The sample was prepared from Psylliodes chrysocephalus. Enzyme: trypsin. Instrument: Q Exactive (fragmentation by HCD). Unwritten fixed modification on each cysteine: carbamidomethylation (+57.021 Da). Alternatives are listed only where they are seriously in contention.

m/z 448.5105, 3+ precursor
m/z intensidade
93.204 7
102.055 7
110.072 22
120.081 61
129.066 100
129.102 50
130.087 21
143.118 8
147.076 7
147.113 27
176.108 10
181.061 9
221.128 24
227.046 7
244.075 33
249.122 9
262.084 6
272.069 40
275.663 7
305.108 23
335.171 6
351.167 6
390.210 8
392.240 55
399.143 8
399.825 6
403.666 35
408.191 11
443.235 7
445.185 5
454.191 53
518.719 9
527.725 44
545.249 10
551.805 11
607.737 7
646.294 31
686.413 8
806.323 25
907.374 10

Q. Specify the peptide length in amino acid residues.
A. The peptide is 10 residues long.

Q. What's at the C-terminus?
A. The residue is lysine (K).

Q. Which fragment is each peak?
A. 120.081 -> F immonium | 454.191 -> y7 2+ | 129.102 -> y1-H2O | 527.725 -> y8 2+ | 272.069 -> b2-H2O | 403.666 -> y6 2+ | 646.294 -> y5 | 147.113 -> y1 | 806.323 -> y6 | 221.128 -> int(FT-CO) | 110.072 -> H immonium | 130.087 -> y1-NH3 | 408.191 -> y3 | 907.374 -> y7 | 545.249 -> y4 | 518.719 -> y8-H2O 2+ | 249.122 -> int(FT) | 399.143 -> int(CTH) | 607.737 -> y9 2+ | 102.055 -> a1 | 262.084 -> a2 | 445.185 -> y7-H2O 2+

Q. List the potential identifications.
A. ECFTCTHCTK (prob. 99%)